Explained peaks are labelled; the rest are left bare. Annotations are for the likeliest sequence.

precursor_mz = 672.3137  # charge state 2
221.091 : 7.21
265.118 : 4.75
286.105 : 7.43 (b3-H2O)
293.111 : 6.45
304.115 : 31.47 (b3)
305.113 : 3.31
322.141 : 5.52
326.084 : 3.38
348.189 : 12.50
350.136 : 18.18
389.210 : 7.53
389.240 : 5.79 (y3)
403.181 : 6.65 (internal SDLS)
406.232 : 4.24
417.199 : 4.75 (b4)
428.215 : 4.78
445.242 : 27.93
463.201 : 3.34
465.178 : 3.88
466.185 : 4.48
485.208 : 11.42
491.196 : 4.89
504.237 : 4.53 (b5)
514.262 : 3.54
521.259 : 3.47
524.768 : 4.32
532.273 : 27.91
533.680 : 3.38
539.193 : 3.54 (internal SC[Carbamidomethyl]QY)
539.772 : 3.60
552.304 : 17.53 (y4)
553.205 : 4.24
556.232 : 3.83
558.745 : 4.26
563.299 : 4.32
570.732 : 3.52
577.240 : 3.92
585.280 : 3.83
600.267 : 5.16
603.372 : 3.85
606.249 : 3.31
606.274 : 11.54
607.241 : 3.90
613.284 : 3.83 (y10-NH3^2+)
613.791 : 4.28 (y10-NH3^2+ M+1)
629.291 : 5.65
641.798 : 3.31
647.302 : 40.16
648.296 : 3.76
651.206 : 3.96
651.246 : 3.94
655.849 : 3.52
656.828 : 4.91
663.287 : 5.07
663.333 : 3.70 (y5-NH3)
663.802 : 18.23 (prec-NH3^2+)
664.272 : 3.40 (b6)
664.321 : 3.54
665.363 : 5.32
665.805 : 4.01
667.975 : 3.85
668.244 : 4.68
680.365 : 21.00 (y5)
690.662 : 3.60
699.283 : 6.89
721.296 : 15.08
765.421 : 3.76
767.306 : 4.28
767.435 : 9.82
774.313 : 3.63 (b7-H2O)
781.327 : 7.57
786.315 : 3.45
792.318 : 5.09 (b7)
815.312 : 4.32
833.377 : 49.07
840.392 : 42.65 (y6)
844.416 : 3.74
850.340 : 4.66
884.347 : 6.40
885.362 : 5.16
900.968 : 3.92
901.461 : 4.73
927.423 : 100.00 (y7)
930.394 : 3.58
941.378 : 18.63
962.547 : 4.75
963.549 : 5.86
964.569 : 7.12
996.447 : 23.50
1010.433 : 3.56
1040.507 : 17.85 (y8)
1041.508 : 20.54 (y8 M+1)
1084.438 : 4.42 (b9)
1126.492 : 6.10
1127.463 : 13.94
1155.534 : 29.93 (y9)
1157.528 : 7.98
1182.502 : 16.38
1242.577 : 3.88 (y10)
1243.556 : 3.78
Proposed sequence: TSDLSC[Carbamidomethyl]QYELK
Probability: 0.99
Theoretical neutral mass: 1342.6075 Da
Error: +4.0 ppm
Matched intensity: 38%
Residues the ladder does not order: L10-K11
Probably mixed in: YGEYWDSPSNK [z=2] - b2 221.09, y3 348.19, b3 350.14, y4 445.24, y5 532.27, y6 647.30, b5 699.28, y7 833.38, y8 996.45, y10 1182.50

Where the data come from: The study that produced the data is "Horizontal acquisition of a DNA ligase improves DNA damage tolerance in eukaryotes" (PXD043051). The sample was sourced from Adineta vaga. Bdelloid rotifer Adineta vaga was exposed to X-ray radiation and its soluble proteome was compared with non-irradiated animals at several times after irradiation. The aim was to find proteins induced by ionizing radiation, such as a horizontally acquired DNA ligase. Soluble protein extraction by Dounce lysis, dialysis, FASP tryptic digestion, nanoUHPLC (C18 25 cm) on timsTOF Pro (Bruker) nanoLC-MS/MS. For digestion, trypsin was used. Data acquired on timsTOF Pro.